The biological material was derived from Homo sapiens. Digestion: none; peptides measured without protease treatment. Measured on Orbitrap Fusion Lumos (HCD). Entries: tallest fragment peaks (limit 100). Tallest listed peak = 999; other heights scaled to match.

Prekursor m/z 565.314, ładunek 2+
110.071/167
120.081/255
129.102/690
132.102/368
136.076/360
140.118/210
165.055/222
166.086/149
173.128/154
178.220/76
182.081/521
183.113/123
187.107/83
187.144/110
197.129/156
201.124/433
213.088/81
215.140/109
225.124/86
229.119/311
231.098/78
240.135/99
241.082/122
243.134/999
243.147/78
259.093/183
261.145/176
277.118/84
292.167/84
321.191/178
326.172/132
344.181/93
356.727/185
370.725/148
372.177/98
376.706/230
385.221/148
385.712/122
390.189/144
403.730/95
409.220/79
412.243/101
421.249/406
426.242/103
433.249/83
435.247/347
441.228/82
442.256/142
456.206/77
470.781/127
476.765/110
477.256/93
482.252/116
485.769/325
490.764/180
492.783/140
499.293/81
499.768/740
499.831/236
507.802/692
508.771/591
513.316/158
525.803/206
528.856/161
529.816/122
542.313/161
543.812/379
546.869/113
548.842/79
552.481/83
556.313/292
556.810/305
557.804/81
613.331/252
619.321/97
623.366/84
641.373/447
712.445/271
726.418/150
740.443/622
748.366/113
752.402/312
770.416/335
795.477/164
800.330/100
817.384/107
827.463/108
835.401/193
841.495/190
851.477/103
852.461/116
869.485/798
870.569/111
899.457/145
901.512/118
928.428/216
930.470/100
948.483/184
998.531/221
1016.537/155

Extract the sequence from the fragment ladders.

With m/z 565.314 and charge 2+, the precursor has a neutral mass of 1128.613 Da.

Reading the y ions from the C-terminus, with water plus a proton (19.018) as the start:
y1 132.102: +113.084 = L/I
y2 261.145: +129.043 = E
y3 390.189: +129.044 = E
y? 901.512: +511.323 = a gap, left open
From the end of the y ladder to the whole peptide (MH+): 228.11 = a gap, perhaps D + L/I, or E + V, or M + P

b series | from N-terminus | start H+ (1.007):
b2 229.119: +228.112 = a gap, perhaps D + L/I, or E + V, or M + P
b3 385.221: +156.102 = R
b4 513.316: +128.095 = K
b5 641.373: +128.057 = Q
b6 740.443: +99.070 = V
b7 869.485: +129.042 = E
b8 998.531: +129.046 = E
Last b -> MH+ - H2O (whole peptide): 113.08 = L/I

Combined: <gap 228.112>RKQVEEL. These steps give only the mass of each gap. Read L as L or I.

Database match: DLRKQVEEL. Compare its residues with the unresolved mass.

Gap 228.112 -> DL (228.111)
Calculated mass 1128.614 Da; observed 1128.613 Da.

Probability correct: 0.99
Explained peaks: 132.102: y1, 201.124: a2, 229.119: b2, 231.098: internal EE-CO, 241.082: internal EE-H2O, 243.134: y2-H2O, 259.093: internal EE, 261.145: y2, 321.191: b5^2, 370.725: b6^2, 372.177: y3-H2O, 385.221: b3, 390.189: y3, 426.242: b7-H2O^2, 435.247: b7^2, 442.256: y7-H2O^2, 490.764: b8-H2O^2, 499.293: y8-NH3^2, 499.768: b8^2, 507.802: y8^2, 513.316: b4, 556.313: precursor-H2O^2, 556.810: precursor-H2O^2+i, 623.366: b5-H2O, 641.373: b5, 712.445: a6, 740.443: b6, 841.495: a7, 851.477: b7-H2O, 852.461: b7-NH3, 869.485: b7, 901.512: y7, 998.531: b8